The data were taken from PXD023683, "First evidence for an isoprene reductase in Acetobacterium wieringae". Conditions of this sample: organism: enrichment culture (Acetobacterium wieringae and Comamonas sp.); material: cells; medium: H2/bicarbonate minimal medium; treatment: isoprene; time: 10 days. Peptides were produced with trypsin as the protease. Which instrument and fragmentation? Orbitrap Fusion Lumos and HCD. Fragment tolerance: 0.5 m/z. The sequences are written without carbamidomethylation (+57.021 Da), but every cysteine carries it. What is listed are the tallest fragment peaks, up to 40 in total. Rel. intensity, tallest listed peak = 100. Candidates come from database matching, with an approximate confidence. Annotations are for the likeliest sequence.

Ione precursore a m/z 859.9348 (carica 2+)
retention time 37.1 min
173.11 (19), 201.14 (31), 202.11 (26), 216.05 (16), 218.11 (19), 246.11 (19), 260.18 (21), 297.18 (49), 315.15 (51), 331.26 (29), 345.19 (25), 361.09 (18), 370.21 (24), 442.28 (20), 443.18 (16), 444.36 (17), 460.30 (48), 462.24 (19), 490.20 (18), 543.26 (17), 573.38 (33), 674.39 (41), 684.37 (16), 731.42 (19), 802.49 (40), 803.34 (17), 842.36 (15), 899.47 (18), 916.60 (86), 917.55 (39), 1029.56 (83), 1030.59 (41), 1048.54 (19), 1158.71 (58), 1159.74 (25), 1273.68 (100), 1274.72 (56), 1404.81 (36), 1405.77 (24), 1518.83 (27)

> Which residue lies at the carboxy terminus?
Lysine, written K.

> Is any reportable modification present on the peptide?
No, there is none to report.

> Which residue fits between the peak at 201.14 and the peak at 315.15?
Peak-to-peak difference 114.01; matches asparagine (N), residue mass 114.04.

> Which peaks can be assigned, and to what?
a2: 173.11
b2: 201.14
y2: 260.18
b3-H2O: 297.18
b3: 315.15
y3: 331.26
y4-H2O: 442.28
y4: 460.30
b5-H2O: 543.26
y5: 573.38
y6: 674.39
y7: 802.49
y8-NH3 or b8-H2O: 899.47
y8: 916.60
y8 iso1: 917.55
y9: 1029.56
y9 iso1: 1030.59
y10: 1158.71
y10 iso1: 1159.74
y11: 1273.68
y11 iso1: 1274.72
y12: 1404.81
y12 iso1: 1405.77
y13: 1518.83

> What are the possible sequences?
VTNMDELNQTLEAIK
Confidence in the match: very strong, 99%

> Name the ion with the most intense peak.
The ion y11 gives the peak at m/z 1273.68; it corresponds to the last 11 residues (DELNQTLEAIK), charge 1+.

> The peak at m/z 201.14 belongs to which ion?
The m/z 201.14 peak is b2, meaning the first 2 residues (VT), charge 1+.